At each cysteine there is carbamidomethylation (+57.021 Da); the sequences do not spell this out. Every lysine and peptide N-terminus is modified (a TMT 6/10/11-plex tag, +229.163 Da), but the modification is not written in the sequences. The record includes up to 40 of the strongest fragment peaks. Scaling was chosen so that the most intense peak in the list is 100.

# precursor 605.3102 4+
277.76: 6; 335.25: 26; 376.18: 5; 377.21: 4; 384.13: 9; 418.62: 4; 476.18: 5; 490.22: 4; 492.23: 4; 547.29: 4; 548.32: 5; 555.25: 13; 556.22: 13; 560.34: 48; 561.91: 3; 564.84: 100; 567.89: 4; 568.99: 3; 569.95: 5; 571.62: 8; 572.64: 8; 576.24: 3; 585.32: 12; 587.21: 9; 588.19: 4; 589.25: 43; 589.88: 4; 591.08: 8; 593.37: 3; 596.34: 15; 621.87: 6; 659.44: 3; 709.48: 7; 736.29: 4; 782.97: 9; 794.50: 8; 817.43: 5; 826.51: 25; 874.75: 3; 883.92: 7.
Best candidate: no peptide assigned
Neutral mass: 2417.212 Da

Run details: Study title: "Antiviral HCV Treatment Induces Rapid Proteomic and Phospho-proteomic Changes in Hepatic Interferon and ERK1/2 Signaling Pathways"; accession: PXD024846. Organism(s): Homo sapiens. Sample details: material: liver biopsy; clinical group: chronic hepatitis C virus infection; treatment: before and after direct-acting antiviral therapy mixed in TMT plex. MS/MS acquired on Orbitrap Fusion. The fragment scans are low resolution (about ±0.5 m/z).